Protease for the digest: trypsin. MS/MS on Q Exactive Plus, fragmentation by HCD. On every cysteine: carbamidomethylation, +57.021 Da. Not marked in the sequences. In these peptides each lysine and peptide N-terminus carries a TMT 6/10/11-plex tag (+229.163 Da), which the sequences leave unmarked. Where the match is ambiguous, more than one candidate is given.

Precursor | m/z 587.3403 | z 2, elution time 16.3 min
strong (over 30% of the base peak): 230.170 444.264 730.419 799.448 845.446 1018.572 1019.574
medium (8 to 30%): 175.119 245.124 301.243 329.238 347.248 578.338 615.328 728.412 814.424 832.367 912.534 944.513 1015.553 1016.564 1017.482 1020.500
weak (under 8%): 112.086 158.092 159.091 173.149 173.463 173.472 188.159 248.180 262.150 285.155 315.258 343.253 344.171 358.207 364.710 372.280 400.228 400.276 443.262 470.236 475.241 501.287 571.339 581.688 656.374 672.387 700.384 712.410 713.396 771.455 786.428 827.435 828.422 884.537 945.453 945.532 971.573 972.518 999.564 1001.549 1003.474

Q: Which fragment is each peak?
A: 112.086 is imm(R-NH3), 158.092 is y1-NH3, 175.119 is y1, 230.170 is intact tag, 245.124 is y2-NH3, 262.150 is y2, 285.155 is internal GNL, 301.243 is a1, 329.238 is b1, 358.207 is y3-NH3, 444.264 is b2, 501.287 is b3, 578.338 is parent-H2O++, 615.328 is b4, 656.374 is y6-NH3, 712.410 is y7-H2O, 713.396 is y7-NH3, 728.412 is b5, 730.419 is y7, 771.455 is a6, 799.448 is b6, 827.435 is y8-H2O, 828.422 is y8-NH3, 845.446 is y8, 884.537 is a7, 912.534 is b7, 971.573 is a8, 999.564 is b8

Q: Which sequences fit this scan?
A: VN(deam)GNLALSR, probability 99%

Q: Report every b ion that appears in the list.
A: b1, b2, b3, b4, b5, b6, b7 and b8.

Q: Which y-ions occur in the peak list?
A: y1, y2, y7 and y8.